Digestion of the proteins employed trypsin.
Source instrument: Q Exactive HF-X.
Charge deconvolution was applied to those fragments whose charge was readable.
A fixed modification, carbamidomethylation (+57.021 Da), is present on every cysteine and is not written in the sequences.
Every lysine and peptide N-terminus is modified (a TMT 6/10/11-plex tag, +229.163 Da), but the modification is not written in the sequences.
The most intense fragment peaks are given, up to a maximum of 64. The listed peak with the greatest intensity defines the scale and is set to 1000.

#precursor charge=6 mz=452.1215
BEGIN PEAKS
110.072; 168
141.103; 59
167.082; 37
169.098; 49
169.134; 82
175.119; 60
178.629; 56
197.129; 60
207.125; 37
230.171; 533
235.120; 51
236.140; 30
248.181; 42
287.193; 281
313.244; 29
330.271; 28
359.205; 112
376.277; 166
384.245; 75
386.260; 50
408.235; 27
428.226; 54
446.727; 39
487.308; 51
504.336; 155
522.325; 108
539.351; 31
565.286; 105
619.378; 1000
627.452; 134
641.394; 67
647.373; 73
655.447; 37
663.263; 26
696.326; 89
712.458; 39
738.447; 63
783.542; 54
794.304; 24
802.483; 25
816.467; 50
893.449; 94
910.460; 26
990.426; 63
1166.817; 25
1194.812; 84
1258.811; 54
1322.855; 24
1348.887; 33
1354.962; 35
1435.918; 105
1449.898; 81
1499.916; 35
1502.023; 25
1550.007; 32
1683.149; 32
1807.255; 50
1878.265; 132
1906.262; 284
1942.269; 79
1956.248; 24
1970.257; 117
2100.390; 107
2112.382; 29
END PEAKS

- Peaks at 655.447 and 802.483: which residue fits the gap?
  Delta = 147.036; match: methionine (M) with oxidation (residue mass 147.035).

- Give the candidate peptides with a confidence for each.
  RGLVM(ox)VKPGSIKPHQK (secure, 99%)

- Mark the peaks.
  110.072 is imm(H), 230.171 is whole tag, 376.277 is y1+, 487.308 is y2-NH3+, 504.336 is y2+, 539.351 is b3-NH3+, 627.452 is a4+, 641.394 is y3+, 655.447 is b4+, 738.447 is y4+, 802.483 is b5+, 1194.812 is b7-CH4SO+, 1258.811 is b7+, 1348.887 is b9-CH4SO+, 1435.918 is b10-CH4SO+, 1449.898 is y9+, 1499.916 is b10+, 1906.262 is b12-CH4SO+, 1942.269 is a12+, 1970.257 is b12+